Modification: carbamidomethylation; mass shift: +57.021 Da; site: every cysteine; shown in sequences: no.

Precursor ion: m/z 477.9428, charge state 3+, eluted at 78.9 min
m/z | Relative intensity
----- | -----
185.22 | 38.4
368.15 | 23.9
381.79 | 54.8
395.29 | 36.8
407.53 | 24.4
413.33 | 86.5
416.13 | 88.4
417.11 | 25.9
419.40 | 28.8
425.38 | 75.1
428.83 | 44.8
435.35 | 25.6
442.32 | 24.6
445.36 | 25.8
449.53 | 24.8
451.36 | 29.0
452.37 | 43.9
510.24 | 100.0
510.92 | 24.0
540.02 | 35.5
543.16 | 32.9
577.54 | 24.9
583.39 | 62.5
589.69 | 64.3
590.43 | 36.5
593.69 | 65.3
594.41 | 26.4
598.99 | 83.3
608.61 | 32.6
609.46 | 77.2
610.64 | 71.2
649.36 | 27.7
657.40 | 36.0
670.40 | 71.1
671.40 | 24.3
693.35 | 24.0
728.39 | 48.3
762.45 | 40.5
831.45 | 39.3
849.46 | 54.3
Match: K[Label:13C(6)15N(2)]VPCVGLSIGVER[Label:13C(6)15N(4)]
Probability correct: 99%
Other contenders: nothing close
Precursor mass error: +2.2 ppm | Explained intensity: 40% | Cleavages seen: 6 of 12 | Order not shown by the fragments: K1-V2, P3-G6, I9-G10, V11-E12
Marked peaks:
- 185.22: y1
- 413.33: y3
- 583.39: y5
- 670.40: y6
- 598.99: y11²⁺
- 649.36: b6
- 762.45: b7
- 381.79: b7²⁺
- 849.46: b8
- 425.38: b8²⁺
- 510.24: b10²⁺
- 671.40: y6 13C

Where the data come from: Species sampled: Homo sapiens. Sample conditions: strain: RPE-1; material: cell lysate; extract: GFP nanotrap immunoprecipitation; silac channels: GFP (light), GFP-SNX3 (medium), GFP-SNX12 (heavy). Peptides were generated by digestion with trypsin. Which instrument and fragmentation? LTQ Orbitrap Velos and CID. Fragment tolerance: 0.5 m/z.